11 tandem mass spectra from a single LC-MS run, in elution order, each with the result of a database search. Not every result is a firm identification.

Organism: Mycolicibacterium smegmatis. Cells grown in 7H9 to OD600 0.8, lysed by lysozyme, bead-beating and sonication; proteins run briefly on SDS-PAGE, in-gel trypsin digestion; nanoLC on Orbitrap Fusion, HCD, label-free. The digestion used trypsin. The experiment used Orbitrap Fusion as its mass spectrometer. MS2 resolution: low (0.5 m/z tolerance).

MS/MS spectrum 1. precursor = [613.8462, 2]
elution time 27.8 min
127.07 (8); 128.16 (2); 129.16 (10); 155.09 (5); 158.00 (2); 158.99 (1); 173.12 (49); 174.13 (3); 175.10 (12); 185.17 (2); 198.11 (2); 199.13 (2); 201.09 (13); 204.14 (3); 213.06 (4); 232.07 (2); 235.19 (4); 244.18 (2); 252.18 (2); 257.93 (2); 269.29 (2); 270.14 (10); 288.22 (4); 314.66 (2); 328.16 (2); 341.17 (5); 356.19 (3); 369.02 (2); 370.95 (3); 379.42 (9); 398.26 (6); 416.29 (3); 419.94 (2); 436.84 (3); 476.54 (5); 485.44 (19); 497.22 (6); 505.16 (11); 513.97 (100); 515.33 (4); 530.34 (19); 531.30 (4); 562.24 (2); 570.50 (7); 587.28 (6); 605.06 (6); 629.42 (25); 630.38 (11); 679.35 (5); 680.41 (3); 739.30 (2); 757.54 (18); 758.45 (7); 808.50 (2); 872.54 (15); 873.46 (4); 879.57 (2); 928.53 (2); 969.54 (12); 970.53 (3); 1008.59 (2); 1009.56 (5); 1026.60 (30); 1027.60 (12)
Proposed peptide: SIGPDKVNQLR, high, 99%
Theoretical neutral mass: 1225.6779 Da
Cleavages seen: 9 of 10
Organism: Mycolicibacterium smegmatis
Peak identities: [(173.12, "a2+"), (175.10, "y1+"), (201.09, "b2+"), (270.14, "y2-H2O+"), (288.22, "y2+"), (379.42, "y6++"), (398.26, "y3-H2O+"), (416.29, "y3+"), (436.84, "y7++"), (485.44, "y8++"), (513.97, "y9++"), (530.34, "y4+"), (531.30, "y4+ 13C"), (605.06, "prec-H2O++"), (629.42, "y5+"), (630.38, "y5+ 13C"), (679.35, "b7-H2O+"), (757.54, "y6+"), (758.45, "y6+ 13C"), (872.54, "y7+"), (873.46, "y7+ 13C"), (969.54, "y8+"), (970.53, "y8+ 13C"), (1008.59, "y9-H2O+"), (1009.56, "y9-NH3+"), (1026.60, "y9+"), (1027.60, "y9+ 13C")]

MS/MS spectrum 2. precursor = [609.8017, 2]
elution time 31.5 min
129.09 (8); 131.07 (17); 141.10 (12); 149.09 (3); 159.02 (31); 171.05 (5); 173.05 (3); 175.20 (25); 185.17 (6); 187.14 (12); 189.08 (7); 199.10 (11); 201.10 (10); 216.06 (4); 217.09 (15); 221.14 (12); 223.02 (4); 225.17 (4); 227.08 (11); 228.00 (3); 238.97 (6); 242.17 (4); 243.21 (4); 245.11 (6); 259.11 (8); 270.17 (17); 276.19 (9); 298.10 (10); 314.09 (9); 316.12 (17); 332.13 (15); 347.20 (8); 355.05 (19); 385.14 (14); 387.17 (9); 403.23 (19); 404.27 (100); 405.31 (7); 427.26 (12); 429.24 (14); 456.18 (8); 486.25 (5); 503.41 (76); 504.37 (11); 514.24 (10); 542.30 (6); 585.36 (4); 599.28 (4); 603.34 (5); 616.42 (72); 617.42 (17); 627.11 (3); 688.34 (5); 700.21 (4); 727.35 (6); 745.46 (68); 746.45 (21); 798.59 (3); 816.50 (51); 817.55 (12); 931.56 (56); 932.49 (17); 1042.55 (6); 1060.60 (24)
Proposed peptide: ASEDAELVGATR, high, 99%
Theoretical neutral mass: 1217.5888 Da
Cleavages seen: 10 of 11
Peak identities: [(131.07, "a2+"), (141.10, "b2-H2O+"), (159.02, "b2+"), (175.20, "y1+"), (259.11, "y2-NH3+"), (270.17, "b3-H2O+"), (276.19, "y2+"), (347.20, "y3+"), (385.14, "b4-H2O+"), (387.17, "y4-NH3+"), (403.23, "b4+"), (404.27, "y4+"), (405.31, "y4+ 13C"), (456.18, "b5-H2O+"), (486.25, "y5-NH3+"), (503.41, "y5+"), (504.37, "y5+ 13C"), (585.36, "b6-H2O+"), (603.34, "b6+"), (616.42, "y6+"), (617.42, "y6+ 13C"), (688.34, "a7+"), (745.46, "y7+"), (746.45, "y7+ 13C"), (798.59, "y8-H2O+"), (816.50, "y8+"), (817.55, "y8+ 13C"), (931.56, "y9+"), (932.49, "y9+ 13C"), (1042.55, "y10-H2O+"), (1060.60, "y10+")]

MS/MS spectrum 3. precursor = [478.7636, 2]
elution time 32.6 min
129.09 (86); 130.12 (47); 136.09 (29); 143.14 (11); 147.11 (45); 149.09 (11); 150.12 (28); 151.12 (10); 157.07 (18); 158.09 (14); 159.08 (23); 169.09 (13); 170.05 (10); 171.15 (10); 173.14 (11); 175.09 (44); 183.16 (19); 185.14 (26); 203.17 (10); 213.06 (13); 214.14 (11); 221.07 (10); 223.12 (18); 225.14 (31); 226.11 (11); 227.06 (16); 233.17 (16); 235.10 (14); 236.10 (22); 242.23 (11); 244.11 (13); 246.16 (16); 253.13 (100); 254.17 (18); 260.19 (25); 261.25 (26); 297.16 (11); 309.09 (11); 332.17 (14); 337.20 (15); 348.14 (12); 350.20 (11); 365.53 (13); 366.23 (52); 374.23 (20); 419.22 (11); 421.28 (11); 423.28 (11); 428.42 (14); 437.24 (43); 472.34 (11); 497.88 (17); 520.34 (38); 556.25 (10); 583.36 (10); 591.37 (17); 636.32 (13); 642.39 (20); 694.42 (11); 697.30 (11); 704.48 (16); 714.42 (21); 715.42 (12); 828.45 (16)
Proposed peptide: DHLAPYLK, high, 99%
Theoretical neutral mass: 955.5127 Da
Cleavages seen: 7 of 7
Organism: Mycolicibacterium smegmatis
Peak identities: [(129.09, "y1-H2O+"), (136.09, "Y immonium"), (147.11, "y1+"), (225.14, "a2+"), (235.10, "b2-H2O+"), (242.23, "y2-H2O+"), (253.13, "b2+"), (260.19, "y2+"), (348.14, "b3-H2O+"), (366.23, "b3+"), (419.22, "b4-H2O+"), (421.28, "y7++"), (423.28, "y3+"), (437.24, "b4+"), (520.34, "y4+"), (591.37, "y5+"), (697.30, "b6+"), (704.48, "y6+")]

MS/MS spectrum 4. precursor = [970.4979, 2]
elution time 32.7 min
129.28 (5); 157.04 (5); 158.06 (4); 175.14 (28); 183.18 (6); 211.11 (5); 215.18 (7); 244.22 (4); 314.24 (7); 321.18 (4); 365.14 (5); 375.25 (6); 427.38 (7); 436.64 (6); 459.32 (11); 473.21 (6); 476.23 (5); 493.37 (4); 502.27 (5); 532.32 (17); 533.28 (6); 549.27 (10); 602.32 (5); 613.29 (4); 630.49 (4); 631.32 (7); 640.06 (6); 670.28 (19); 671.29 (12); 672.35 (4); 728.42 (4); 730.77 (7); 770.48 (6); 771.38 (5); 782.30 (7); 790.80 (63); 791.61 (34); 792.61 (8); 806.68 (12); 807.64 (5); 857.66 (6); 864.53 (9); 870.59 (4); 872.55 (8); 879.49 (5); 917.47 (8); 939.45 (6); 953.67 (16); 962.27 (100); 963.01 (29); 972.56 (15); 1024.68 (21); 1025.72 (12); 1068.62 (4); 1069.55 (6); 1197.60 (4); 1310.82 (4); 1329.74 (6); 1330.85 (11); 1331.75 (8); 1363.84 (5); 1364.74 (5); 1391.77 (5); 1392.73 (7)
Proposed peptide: no peptide assigned

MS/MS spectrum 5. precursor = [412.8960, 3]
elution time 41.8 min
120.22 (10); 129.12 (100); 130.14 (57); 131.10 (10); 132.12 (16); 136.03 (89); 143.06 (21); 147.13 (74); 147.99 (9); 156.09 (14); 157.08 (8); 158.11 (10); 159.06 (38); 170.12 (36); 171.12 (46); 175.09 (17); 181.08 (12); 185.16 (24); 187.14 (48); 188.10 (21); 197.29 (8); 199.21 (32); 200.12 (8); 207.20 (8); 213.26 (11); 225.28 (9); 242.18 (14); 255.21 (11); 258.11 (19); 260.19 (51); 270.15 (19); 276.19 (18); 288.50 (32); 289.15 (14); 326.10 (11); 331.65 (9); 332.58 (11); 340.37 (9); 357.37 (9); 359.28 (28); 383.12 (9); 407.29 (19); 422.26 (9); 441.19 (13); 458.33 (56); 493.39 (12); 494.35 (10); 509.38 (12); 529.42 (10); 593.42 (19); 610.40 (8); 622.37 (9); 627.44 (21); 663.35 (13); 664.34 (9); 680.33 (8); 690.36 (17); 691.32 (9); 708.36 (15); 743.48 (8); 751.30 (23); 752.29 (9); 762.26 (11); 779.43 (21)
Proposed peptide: WRDYSAVVIK, high, 99%
Theoretical neutral mass: 1235.6663 Da
Cleavages seen: 5 of 9
Organism: Mycolicibacterium smegmatis
Peak identities: [(129.12, "y1-H2O+"), (136.03, "Y immonium"), (147.13, "y1+"), (159.06, "W immonium"), (242.18, "y2-H2O+"), (260.19, "y2+"), (359.28, "y3+"), (441.19, "b3-NH3+"), (458.33, "y4+"), (529.42, "y5+"), (690.36, "b5-H2O+"), (691.32, "b5-H2O+ 13C"), (708.36, "b5+"), (779.43, "y7+ or b6+")]

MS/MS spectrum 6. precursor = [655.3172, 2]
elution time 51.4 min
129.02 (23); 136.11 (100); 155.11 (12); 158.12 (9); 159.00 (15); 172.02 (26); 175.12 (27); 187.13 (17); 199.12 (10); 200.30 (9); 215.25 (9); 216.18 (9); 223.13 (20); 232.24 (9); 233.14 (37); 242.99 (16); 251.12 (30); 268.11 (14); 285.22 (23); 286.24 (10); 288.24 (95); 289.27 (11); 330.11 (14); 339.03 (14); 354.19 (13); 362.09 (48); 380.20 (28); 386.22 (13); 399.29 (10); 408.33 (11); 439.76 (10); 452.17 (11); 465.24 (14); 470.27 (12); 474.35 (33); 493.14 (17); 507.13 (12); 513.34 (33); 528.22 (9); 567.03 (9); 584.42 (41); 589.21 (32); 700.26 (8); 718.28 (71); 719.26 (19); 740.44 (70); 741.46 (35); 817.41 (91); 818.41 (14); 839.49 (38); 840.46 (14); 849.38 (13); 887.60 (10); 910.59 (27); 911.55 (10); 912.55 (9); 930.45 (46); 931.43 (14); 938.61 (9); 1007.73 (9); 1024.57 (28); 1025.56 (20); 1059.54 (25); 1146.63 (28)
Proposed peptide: YSELVEDADLR, high, 99%
Theoretical neutral mass: 1308.6198 Da
Cleavages seen: 9 of 10
Organism: Mycolicibacterium smegmatis
Peak identities: [(158.12, "y1-NH3+"), (175.12, "y1+"), (223.13, "a2+"), (233.14, "b2-H2O+"), (251.12, "b2+"), (288.24, "y2+"), (362.09, "b3-H2O+"), (380.20, "b3+"), (386.22, "y3-NH3+"), (465.24, "a4+"), (474.35, "y4+"), (493.14, "b4+"), (589.21, "y5+"), (718.28, "y6+"), (719.26, "y6+ 13C"), (817.41, "y7+"), (930.45, "y8+"), (931.43, "y8+ 13C"), (1059.54, "y9+"), (1146.63, "y10+")]

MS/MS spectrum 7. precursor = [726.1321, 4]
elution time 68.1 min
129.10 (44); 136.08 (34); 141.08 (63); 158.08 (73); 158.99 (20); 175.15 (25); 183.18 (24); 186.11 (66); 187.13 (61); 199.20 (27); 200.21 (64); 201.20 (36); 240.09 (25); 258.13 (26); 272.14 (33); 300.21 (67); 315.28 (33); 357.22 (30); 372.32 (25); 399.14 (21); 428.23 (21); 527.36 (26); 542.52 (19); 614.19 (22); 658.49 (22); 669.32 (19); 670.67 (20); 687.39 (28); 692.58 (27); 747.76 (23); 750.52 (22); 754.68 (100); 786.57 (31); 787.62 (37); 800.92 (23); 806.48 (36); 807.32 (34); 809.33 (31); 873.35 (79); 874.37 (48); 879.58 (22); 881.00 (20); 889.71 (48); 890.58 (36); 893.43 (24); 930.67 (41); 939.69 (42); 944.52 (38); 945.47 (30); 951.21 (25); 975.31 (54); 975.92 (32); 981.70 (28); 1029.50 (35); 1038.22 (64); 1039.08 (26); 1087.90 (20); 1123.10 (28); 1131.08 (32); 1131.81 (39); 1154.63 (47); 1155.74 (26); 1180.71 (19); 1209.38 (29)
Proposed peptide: NAADLGVSVNTDHLDLLTHEKEGALIR, high, 99%
Theoretical neutral mass: 2900.4992 Da
Cleavages seen: 13 of 26
Organism: Mycolicibacterium smegmatis
Peak identities: [(158.08, "a2+"), (175.15, "y1+"), (186.11, "b2+"), (240.09, "b3-NH3+"), (372.32, "b4+"), (658.49, "y6+"), (692.58, "y18+++"), (747.76, "y13++"), (754.68, "y20+++"), (786.57, "y7+"), (787.62, "y21+++"), (806.48, "y22+++"), (873.35, "y15++"), (930.67, "y16++"), (1038.22, "y18++"), (1087.90, "y19++"), (1131.08, "y20++"), (1180.71, "y21++"), (1209.38, "y22++")]

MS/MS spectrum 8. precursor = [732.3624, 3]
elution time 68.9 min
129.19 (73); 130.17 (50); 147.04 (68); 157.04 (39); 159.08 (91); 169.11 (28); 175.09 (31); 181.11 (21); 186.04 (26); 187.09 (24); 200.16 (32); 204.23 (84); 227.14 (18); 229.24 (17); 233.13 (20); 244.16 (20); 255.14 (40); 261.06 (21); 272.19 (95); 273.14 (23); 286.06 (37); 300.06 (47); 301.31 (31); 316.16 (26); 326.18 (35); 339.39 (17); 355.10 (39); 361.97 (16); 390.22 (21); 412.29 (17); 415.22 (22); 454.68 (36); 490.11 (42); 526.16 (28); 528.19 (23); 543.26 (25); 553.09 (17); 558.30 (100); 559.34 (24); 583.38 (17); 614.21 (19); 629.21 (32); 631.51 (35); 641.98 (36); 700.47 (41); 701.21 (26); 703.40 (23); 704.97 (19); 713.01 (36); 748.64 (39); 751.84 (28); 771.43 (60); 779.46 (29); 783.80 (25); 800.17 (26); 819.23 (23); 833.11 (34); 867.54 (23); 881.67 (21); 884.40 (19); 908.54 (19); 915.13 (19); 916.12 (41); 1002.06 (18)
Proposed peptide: SSEADIDKALDAAHAAAPAWGK, high, 99%
Theoretical neutral mass: 2194.0655 Da
Cleavages seen: 10 of 21
Peak identities: [(129.19, "y1-H2O+"), (147.04, "y1+ or a2+"), (157.04, "b2-H2O+"), (159.08, "W immonium"), (175.09, "b2+"), (186.04, "y2-H2O+"), (204.23, "y2+"), (286.06, "b3-H2O+"), (390.22, "y3+"), (490.11, "b5+"), (558.30, "y5+"), (559.34, "y5+ 13C"), (583.38, "y12++"), (629.21, "y6+"), (700.47, "y7+"), (713.01, "b14++"), (748.64, "b15++"), (771.43, "y8+"), (783.80, "b16++"), (908.54, "y9+")]

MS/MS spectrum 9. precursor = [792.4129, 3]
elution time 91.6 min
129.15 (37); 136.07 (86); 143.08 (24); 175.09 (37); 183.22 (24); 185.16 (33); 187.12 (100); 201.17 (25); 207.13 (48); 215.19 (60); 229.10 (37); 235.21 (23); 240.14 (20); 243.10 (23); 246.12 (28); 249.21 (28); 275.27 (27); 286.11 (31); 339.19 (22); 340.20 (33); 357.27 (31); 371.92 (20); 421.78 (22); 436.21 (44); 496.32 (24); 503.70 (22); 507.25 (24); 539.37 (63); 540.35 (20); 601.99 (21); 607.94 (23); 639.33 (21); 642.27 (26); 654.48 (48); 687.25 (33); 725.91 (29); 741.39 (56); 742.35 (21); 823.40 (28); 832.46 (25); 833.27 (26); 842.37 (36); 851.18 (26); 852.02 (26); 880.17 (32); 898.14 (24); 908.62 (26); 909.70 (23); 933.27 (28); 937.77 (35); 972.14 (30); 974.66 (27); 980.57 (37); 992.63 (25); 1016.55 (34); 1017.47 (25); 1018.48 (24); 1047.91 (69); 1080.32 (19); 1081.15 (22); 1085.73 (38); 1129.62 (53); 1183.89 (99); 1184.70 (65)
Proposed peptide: TIAFLASDDAAAVHGAVYIVDAGK, fairly high, 90%
Theoretical neutral mass: 2374.2169 Da
Cleavages seen: 7 of 23
Organism: Mycolicibacterium smegmatis
Peak identities: [(129.15, "y1-H2O+"), (136.07, "Y immonium"), (187.12, "a2+"), (215.19, "b2+"), (275.27, "y3+"), (286.11, "b3+"), (880.17, "y18++"), (972.14, "y20++"), (992.63, "y10+"), (1081.15, "y22++"), (1129.62, "y11+")]

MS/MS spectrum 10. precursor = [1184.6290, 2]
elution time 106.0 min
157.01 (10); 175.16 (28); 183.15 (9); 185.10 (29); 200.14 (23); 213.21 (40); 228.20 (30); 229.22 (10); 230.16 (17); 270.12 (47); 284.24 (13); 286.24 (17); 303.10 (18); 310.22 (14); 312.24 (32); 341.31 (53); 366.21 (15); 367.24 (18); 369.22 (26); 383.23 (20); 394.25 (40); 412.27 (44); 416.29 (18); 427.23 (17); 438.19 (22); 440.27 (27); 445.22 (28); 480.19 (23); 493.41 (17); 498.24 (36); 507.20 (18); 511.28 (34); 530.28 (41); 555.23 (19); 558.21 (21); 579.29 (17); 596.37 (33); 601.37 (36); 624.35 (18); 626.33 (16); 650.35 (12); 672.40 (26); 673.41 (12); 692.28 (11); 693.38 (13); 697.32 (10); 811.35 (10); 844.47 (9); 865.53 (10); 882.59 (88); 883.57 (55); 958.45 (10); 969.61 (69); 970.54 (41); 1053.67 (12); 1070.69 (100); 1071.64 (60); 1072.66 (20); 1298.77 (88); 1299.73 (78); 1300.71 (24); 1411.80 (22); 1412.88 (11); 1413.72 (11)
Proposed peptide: IAAGPDVADFIDITSPIAANIQR, high, 99%
Theoretical neutral mass: 2367.2434 Da
Cleavages seen: 13 of 22
Organism: Mycolicibacterium smegmatis
Peak identities: [(175.16, "y1+"), (185.10, "b2+"), (228.20, "a3+"), (286.24, "y2-NH3+"), (303.10, "y2+"), (416.29, "y3+"), (530.28, "y4+"), (596.37, "a7+"), (601.37, "y5+"), (624.35, "b7+"), (672.40, "y6+"), (673.41, "y6+ 13C"), (865.53, "y8-NH3+"), (882.59, "y8+"), (883.57, "y8+ 13C"), (969.61, "y9+"), (970.54, "y9+ 13C"), (1053.67, "y10-NH3+"), (1070.69, "y10+"), (1071.64, "y10+ 13C"), (1298.77, "y12+"), (1299.73, "y12+ 13C"), (1411.80, "y13+"), (1412.88, "y13+ 13C")]

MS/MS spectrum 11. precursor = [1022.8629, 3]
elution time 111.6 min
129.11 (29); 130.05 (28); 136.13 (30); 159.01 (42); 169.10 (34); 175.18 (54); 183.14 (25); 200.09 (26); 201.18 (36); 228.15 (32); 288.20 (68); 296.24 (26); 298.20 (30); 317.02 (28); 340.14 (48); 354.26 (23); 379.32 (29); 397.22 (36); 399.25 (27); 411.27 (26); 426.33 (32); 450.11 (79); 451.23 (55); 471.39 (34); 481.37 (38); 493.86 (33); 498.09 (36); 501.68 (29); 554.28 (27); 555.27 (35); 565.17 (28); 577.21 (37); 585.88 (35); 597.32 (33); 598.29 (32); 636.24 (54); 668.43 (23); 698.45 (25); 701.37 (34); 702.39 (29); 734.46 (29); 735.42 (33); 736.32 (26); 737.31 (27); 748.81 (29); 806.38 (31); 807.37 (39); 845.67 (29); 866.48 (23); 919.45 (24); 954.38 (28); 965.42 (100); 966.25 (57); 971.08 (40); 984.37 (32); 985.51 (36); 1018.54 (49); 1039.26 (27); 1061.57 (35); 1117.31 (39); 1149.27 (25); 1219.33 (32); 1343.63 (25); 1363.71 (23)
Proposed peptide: QLQQVGVEAIGVDDPALDAEVIAVADAGFR, fairly high, 90%
Theoretical neutral mass: 3065.5669 Da
Cleavages seen: 11 of 29
Organism: Mycolicibacterium smegmatis
Peak identities: [(175.18, "y1+"), (379.32, "y3+"), (450.11, "y4+"), (498.09, "b4+"), (565.17, "y5+"), (597.32, "b5+"), (636.24, "y6+"), (735.42, "y7+"), (806.38, "y8+"), (919.45, "y9+"), (1018.54, "y10+")]